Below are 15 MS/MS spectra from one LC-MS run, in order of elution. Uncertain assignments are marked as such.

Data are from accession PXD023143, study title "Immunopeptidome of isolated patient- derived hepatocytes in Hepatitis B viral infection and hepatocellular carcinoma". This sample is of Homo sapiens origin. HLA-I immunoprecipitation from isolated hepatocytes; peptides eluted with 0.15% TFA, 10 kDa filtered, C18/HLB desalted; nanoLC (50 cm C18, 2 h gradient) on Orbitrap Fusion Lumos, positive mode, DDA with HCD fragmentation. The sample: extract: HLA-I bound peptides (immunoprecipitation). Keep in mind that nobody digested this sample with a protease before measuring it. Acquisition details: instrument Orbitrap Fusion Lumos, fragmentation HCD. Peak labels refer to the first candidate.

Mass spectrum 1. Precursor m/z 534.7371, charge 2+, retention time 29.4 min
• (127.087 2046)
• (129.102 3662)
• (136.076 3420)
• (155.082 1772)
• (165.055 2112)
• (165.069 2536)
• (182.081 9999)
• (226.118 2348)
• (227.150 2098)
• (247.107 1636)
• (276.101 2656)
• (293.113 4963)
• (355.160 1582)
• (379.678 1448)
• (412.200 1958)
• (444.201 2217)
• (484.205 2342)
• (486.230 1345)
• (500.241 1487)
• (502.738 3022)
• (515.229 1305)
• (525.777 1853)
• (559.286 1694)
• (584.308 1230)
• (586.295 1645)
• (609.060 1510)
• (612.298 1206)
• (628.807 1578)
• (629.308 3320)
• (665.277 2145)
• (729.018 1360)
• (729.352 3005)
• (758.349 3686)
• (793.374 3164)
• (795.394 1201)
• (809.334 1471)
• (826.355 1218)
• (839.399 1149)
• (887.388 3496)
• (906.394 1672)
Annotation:
m/z 136.076: Y immonium
m/z 182.081: y1
m/z 226.118: int(PQ)
m/z 276.101: b2
m/z 293.113: y2-H2O
m/z 355.160: int(PQE)
m/z 379.678: b6^2
m/z 444.201: b7^2
m/z 484.205: int(PQEE)
m/z 502.738: p-CH4SO^2
m/z 629.308: b5
m/z 665.277: y5
m/z 758.349: b6
m/z 793.374: y6
m/z 887.388: b7
ID: M[Oxidation]QKPQEEY [90%]
Theoretical neutral mass: 1067.4594 Da; Cleavages seen: 5 of 7; Precursor neutral mass: 1067.460 Da; Residues the ladder does not order: M1-Q2, P4-Q5

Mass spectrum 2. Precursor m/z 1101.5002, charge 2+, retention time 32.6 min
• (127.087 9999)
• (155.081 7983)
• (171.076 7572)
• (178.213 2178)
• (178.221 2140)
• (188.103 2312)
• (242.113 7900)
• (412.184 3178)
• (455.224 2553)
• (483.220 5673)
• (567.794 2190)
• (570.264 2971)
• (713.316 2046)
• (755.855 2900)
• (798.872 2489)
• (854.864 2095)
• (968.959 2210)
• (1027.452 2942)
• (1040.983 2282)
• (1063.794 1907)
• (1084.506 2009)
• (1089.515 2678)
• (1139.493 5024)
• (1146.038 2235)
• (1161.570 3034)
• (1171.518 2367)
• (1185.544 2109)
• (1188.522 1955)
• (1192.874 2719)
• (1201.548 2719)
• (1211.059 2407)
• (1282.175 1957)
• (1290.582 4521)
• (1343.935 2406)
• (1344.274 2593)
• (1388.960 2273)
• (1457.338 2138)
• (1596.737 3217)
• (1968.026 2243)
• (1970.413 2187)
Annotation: none
ID: none found
Precursor neutral mass: 2200.986 Da

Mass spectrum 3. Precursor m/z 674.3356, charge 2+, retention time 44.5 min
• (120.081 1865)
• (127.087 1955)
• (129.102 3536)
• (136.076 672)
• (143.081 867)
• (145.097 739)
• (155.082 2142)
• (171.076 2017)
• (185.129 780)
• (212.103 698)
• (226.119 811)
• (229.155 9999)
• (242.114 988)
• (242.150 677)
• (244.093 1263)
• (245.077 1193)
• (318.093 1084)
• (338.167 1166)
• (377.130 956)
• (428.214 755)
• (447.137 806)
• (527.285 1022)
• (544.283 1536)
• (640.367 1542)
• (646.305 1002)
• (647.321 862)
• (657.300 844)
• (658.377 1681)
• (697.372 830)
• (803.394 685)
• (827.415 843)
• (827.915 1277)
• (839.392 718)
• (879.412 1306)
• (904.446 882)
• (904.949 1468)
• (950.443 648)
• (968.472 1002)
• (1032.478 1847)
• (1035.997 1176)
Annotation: none
ID: unassigned
Precursor neutral mass: 1346.657 Da

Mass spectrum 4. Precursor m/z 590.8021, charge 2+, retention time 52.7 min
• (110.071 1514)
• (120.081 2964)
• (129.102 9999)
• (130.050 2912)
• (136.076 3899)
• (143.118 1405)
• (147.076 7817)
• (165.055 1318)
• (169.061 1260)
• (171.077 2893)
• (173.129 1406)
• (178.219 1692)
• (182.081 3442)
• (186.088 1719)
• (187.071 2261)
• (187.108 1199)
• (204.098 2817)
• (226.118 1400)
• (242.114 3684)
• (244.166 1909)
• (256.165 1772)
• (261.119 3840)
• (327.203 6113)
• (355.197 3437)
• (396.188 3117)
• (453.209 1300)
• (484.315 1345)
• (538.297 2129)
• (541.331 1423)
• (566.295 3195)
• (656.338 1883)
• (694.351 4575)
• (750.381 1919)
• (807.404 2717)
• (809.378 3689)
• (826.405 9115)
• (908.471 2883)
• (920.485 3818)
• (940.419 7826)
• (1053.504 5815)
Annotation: none
ID: no peptide assigned
Precursor neutral mass: 1179.590 Da

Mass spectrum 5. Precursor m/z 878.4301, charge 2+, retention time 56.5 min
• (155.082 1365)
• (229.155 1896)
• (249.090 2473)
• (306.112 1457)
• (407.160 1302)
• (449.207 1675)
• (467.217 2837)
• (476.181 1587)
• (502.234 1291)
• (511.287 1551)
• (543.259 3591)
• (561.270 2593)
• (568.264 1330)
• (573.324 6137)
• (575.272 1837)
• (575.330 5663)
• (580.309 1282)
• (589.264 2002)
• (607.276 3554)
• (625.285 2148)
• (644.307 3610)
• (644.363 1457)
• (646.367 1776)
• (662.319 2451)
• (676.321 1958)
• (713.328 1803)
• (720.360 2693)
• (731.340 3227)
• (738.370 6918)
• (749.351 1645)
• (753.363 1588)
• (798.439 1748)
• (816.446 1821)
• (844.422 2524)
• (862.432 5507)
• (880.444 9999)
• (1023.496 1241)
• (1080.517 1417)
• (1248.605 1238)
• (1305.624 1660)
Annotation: none
ID: none found
Precursor neutral mass: 1754.846 Da

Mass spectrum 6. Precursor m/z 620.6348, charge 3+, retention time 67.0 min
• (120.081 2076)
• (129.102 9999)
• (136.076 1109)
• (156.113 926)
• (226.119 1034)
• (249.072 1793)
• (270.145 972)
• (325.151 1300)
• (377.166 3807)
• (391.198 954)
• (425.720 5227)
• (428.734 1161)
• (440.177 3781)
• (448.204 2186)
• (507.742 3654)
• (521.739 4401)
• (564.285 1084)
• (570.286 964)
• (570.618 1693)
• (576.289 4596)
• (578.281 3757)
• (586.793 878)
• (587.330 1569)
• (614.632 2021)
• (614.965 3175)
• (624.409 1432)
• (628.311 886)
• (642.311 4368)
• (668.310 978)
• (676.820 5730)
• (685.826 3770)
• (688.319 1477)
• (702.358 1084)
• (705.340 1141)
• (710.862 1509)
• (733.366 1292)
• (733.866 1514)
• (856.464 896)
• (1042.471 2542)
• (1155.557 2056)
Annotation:
m/z 120.081: F immonium
m/z 129.102: b2^2
m/z 136.076: Y immonium
m/z 391.198: int(KDF)
m/z 521.739: b8^2
m/z 578.281: b9^2
m/z 614.632: p-H2O^3
m/z 614.965: p-NH3^3
m/z 642.311: b10^2
m/z 676.820: b11-H2O^2
m/z 685.826: b11^2
m/z 688.319: y6-NH3
m/z 705.340: y6
m/z 1042.471: b8
m/z 1155.557: b9
ID: KKDFEYCQLQSKVED [90%]
Theoretical neutral mass: 1858.8771 Da; Cleavages seen: 5 of 14; Precursor neutral mass: 1858.883 Da; Residues the ladder does not order: D3-Q8, K12-D15

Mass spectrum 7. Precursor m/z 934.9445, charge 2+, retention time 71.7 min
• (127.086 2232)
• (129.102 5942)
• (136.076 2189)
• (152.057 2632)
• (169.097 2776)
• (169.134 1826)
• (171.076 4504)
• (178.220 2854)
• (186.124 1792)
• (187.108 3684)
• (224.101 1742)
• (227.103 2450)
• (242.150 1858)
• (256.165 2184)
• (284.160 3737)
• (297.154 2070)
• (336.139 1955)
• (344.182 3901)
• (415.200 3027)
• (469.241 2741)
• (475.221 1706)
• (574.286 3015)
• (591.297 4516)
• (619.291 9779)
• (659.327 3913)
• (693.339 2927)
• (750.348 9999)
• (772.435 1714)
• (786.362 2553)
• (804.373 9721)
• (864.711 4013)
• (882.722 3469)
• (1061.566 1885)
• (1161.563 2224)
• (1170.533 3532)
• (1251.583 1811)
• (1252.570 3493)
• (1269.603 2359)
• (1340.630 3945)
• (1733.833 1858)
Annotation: none
ID: not identified
Precursor neutral mass: 1867.874 Da

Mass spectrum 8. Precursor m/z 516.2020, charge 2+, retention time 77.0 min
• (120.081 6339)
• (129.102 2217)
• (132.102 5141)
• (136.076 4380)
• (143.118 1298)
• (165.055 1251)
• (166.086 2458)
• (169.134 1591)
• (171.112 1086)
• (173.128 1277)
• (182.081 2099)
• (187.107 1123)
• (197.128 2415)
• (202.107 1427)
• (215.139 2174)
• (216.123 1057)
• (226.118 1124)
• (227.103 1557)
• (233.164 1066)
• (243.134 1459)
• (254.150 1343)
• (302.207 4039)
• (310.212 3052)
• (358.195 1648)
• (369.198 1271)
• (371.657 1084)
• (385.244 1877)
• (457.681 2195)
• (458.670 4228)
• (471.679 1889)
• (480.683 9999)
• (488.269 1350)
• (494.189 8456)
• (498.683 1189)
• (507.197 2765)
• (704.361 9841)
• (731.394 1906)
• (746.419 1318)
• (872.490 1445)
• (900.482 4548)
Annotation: none
ID: unidentified
Precursor neutral mass: 1030.389 Da

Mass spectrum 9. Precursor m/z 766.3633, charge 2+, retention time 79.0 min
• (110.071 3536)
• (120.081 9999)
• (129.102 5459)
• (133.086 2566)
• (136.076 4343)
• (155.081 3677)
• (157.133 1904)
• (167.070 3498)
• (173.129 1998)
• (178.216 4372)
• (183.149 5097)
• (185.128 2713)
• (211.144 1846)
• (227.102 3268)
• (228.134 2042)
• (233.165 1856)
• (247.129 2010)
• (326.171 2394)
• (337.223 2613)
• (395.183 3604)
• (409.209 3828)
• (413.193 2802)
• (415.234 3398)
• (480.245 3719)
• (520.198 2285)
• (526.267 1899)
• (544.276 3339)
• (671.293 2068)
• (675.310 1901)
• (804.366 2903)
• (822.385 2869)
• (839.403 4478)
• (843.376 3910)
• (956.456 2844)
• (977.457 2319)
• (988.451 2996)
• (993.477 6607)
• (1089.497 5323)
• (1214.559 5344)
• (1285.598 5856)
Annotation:
m/z 110.071: H immonium
m/z 120.081: F immonium
m/z 136.076: Y immonium
m/z 155.081: a2
m/z 157.133: int(AL-CO)
m/z 185.128: int(AL)
m/z 247.129: y2
m/z 395.183: y7^2
m/z 526.267: b5-H2O
m/z 544.276: b5
m/z 675.310: y6
m/z 839.403: b8-H2O
m/z 977.457: b9-NH3
m/z 988.451: y9
m/z 1089.497: y10
m/z 1214.559: b11
m/z 1285.598: b12
ID: [Gln->pyro-Glu]-QAFITAQNHGYALD [90%]
Theoretical neutral mass: 1530.7103 Da; Cleavages seen: 6 of 13; Precursor neutral mass: 1530.712 Da; Residues the ladder does not order: Q1-I4, A6-Q7, H9-Y11, L13-D14

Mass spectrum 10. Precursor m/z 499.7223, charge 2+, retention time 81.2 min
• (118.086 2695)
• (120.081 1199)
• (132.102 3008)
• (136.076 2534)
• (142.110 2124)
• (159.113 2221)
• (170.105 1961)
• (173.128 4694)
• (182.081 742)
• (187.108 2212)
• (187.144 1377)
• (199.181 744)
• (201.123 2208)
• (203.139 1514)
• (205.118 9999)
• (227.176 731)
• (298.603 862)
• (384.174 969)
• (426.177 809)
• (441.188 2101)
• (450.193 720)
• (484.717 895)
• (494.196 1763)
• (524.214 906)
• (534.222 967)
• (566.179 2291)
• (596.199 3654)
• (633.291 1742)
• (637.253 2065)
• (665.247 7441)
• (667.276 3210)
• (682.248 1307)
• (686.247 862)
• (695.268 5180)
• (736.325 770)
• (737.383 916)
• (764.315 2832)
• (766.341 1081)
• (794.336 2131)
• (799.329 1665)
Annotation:
m/z 132.102: y1
m/z 173.128: a2
m/z 201.123: b2
m/z 633.291: b6
m/z 667.276: y6
ID: VTMETAMCL [65%] / something unlisted [35%]
Precursor neutral mass: 997.430 Da

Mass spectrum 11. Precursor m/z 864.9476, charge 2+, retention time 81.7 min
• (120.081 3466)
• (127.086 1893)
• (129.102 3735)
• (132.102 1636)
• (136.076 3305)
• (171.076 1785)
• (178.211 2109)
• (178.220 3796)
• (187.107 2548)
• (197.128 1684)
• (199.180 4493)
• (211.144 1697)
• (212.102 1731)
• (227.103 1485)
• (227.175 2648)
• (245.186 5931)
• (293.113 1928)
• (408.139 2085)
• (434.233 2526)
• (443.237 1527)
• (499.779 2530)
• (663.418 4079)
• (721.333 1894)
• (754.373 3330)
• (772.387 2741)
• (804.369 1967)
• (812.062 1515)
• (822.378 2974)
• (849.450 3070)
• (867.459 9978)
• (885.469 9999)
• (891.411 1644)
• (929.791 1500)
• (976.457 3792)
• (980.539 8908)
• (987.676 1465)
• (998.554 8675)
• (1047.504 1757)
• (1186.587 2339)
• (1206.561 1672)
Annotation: none
ID: not identified
Precursor neutral mass: 1727.881 Da

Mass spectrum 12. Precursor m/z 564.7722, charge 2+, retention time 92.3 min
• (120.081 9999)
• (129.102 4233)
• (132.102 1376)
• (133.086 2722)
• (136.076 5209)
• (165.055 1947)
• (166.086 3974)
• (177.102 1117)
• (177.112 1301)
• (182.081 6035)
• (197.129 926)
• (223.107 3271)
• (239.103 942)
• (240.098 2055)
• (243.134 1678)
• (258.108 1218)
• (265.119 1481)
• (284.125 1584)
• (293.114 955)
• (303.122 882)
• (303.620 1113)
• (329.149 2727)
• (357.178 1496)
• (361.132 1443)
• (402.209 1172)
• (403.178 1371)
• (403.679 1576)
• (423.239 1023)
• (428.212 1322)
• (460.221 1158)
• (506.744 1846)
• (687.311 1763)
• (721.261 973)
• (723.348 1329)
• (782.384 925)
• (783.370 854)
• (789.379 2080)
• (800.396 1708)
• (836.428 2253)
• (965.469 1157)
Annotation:
m/z 120.081: F immonium
m/z 136.076: Y immonium
m/z 182.081: y1
m/z 243.134: int(EI)
m/z 265.119: a2
m/z 293.114: b2
m/z 329.149: y2
m/z 723.348: y5
m/z 782.384: b6-H2O
m/z 783.370: b6-NH3
m/z 800.396: b6
m/z 836.428: y6
m/z 965.469: y7
ID: YEIHKEFY [90%]
Theoretical neutral mass: 1127.5288 Da; Cleavages seen: 5 of 7; Precursor neutral mass: 1127.530 Da; Residues the ladder does not order: H4-E6

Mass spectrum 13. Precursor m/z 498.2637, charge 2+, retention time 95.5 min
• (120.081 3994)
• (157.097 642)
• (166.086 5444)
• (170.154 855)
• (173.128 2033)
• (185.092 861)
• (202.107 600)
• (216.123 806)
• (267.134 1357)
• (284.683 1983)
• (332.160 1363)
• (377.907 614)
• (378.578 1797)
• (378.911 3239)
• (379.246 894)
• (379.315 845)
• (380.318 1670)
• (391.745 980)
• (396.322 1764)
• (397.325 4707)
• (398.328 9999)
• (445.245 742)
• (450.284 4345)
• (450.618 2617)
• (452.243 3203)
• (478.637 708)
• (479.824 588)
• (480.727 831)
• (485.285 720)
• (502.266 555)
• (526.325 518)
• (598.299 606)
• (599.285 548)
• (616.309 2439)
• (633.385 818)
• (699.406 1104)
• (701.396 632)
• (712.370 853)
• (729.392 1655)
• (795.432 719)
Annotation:
m/z 120.081: F immonium
m/z 157.097: a2
m/z 166.086: y1
m/z 185.092: b2
m/z 267.134: y2
m/z 332.160: b3
m/z 445.245: b4
m/z 502.266: b5
m/z 598.299: b6-H2O
m/z 599.285: b6-NH3
m/z 616.309: b6
m/z 701.396: a7
m/z 712.370: b7-NH3
m/z 729.392: b7
ID: SPFIGNLTF [98%]
Theoretical neutral mass: 994.5124 Da; Cleavages seen: 7 of 8; Precursor neutral mass: 994.513 Da; Residues the ladder does not order: S1-P2

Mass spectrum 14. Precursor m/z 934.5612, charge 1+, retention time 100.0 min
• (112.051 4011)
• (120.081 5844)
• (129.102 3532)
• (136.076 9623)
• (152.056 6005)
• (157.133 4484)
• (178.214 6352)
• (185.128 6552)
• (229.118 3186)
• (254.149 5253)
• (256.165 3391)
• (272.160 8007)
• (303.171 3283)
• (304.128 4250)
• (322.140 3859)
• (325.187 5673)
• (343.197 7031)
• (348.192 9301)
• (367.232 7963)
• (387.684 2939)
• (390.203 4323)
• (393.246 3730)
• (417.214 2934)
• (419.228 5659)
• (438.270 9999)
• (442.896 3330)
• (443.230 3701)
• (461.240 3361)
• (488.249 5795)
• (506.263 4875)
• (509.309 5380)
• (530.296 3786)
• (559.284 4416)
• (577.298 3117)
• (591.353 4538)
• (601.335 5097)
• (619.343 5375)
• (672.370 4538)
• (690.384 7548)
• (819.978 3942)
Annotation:
m/z 136.076: Y immonium
m/z 157.133: a2
m/z 185.128: b2
m/z 254.149: int(ASL-H2O)
m/z 272.160: int(ASL)
m/z 304.128: int(YAS-H2O)
m/z 322.140: int(YAS)
m/z 343.197: int(ASLA)
m/z 348.192: b3
m/z 419.228: b4
m/z 488.249: b5-H2O
m/z 506.263: b5
m/z 591.353: a6
m/z 601.335: b6-H2O
m/z 619.343: b6
m/z 672.370: b7-H2O
m/z 690.384: b7
ID: ALYASLALL [95%]
Theoretical neutral mass: 933.5535 Da; Cleavages seen: 6 of 8; Precursor neutral mass: 933.554 Da; Residues the ladder does not order: A1-L2

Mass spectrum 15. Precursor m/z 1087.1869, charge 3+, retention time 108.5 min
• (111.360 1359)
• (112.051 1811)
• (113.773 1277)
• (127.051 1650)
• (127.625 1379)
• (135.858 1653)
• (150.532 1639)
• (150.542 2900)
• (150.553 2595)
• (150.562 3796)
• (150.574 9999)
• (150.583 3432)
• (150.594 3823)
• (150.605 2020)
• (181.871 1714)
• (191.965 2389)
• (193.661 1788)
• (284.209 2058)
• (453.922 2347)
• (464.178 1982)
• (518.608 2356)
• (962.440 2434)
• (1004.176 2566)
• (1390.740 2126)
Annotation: none
ID: none found
Precursor neutral mass: 3258.539 Da